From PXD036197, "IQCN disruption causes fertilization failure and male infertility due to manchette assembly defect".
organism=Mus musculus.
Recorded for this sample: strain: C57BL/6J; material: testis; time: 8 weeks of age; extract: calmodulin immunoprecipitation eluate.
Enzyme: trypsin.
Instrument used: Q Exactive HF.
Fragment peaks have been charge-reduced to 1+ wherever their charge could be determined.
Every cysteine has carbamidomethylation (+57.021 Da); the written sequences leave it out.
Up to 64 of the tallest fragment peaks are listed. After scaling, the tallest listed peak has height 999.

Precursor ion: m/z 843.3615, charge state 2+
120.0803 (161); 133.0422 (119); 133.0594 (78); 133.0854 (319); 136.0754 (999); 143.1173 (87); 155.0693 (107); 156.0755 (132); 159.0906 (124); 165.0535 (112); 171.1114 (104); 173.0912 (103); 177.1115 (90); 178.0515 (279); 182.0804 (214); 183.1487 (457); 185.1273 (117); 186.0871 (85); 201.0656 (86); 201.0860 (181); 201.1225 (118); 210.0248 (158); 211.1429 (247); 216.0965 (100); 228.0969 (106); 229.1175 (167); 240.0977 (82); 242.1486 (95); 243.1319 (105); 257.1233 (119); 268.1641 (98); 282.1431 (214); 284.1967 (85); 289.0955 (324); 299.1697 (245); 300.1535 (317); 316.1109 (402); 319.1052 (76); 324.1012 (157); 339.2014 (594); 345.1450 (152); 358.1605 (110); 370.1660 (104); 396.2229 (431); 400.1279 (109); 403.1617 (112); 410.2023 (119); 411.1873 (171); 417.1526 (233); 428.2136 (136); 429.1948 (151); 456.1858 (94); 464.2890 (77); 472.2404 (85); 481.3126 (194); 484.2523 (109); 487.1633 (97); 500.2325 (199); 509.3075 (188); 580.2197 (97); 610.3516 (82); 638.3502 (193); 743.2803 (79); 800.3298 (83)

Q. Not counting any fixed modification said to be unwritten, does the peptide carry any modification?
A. None to report.

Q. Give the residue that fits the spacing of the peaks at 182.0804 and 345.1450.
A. A gap of 163.0646 fits tyrosine (Y), residue mass 163.0633.

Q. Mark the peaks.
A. 133.0422 (imm. C(cam)); 136.0754 (imm. Y); 173.0912 (a2+); 182.0804 (y1+); 201.0860 (b2+); 284.1967 (LAV internal); 300.1535 (DLA internal); 316.1109 (b3+); 345.1450 (y2+); 358.1605 (EDL internal); 411.1873 (b4-H2O+); 417.1526 (CQQ internal); 429.1948 (b4+); 472.2404 (a5+); 487.1633 (YYC internal); 500.2325 (b5+); 580.2197 (YCQQ internal)

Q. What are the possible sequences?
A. AEDLAVYYCQQYY
Confidence: very strong, 99%

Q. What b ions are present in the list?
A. b2, b3, b4 and b5.

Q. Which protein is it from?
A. CP1-5 light chain variable region (CP1-5VL, B5UB61), residues 86 to 98; it is shared, with other genes numbering 3.